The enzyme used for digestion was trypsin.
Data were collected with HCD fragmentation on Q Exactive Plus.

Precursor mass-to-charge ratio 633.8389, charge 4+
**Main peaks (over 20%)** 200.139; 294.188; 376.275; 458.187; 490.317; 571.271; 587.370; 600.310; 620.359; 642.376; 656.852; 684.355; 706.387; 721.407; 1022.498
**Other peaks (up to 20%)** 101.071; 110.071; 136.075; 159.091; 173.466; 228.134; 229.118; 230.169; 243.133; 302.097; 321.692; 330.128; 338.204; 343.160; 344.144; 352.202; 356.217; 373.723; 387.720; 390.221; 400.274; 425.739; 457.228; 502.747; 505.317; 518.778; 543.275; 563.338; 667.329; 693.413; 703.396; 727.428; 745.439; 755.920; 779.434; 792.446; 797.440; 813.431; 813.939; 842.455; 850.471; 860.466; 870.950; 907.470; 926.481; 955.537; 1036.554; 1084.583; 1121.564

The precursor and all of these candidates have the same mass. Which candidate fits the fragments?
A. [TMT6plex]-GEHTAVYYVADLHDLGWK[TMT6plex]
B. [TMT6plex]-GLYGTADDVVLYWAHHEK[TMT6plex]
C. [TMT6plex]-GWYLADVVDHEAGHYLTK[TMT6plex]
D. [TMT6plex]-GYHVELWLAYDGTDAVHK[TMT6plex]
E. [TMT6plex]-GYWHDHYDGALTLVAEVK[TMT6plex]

It is B, [TMT6plex]-GLYGTADDVVLYWAHHEK[TMT6plex]. Matched fragment ions of the b and y series: 1 for A, 24 for B, 1 for C, 1 for D and 1 for E.

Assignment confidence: firm, 99%
Fragment matches:
| m/z | ion |
|---|---|
| 110.071 | immonium H |
| 136.075 | immonium Y |
| 159.091 | immonium W |
| 230.169 | cleaved tag |
| 302.097 | ADD internal |
| 321.692 | y3 2+ |
| 330.128 | DDV internal |
| 376.275 | y1 |
| 390.221 | y4 2+ |
| 400.274 | b2 |
| 425.739 | y5 2+ |
| 505.317 | y2 |
| 518.778 | y6 2+ |
| 563.338 | b3 |
| 600.310 | y7 2+ |
| 620.359 | b4 |
| 642.376 | y3 |
| 656.852 | y8 2+ |
| 693.413 | a5 |
| 703.396 | b5-H2O |
| 706.387 | y9 2+ |
| 721.407 | b5 |
| 755.920 | y10 2+ |
| 779.434 | y4 |
| 792.446 | b6 |
| 813.431 | y11 2+ |
| 813.939 | y11 2+ isotope |
| 850.471 | y5 |
| 870.950 | y12 2+ |
| 907.470 | b7 |
| 1022.498 | b8 |
| 1036.554 | y6 |
| 1121.564 | b9 |